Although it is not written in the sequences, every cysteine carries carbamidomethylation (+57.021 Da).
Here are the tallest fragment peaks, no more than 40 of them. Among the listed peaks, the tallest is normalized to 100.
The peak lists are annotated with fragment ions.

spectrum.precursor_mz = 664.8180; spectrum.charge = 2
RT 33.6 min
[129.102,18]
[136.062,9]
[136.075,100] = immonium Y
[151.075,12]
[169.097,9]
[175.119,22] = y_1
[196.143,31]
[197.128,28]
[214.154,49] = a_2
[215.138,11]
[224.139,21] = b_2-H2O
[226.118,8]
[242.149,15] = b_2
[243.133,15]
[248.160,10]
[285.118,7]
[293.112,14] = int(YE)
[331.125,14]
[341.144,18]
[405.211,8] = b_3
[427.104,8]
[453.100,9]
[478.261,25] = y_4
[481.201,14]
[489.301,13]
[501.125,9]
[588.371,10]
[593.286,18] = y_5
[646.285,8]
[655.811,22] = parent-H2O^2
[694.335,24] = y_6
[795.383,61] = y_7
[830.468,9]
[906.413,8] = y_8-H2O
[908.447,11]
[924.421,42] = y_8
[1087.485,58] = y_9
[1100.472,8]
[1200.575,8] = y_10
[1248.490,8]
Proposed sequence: QLYETTDTTTR
Match probability: 99%
Molecular formula: C55H89N15O23
Calculated monoisotopic mass: 1327.6256 Da
Error: -3.1 ppm
Intensity explained: 63%
Bonds covered: 8 of 10
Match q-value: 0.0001
From protein: Exportin-7 (XPO7, Q9UIA9)
Residues: 17-27
Species: Homo sapiens
Observed mass: 1327.621 Da
Order not fixed by the main ion series: none

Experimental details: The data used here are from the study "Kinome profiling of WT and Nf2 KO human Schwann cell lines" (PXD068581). The analysed material came from Homo sapiens. Sample conditions: strain: hTERT ipn02.3 2lambda Schwann cell line; material: cultured Schwann cells; genotype: NF2 knockout; clone: NF2 knockout clone 3; medium: DMEM with 10% fetal bovine serum; extract: multiplexed kinase inhibitor bead (MIB) enrichment. Proteins were cut into peptides with trypsin. Spectra were recorded on Q Exactive HF using HCD fragmentation.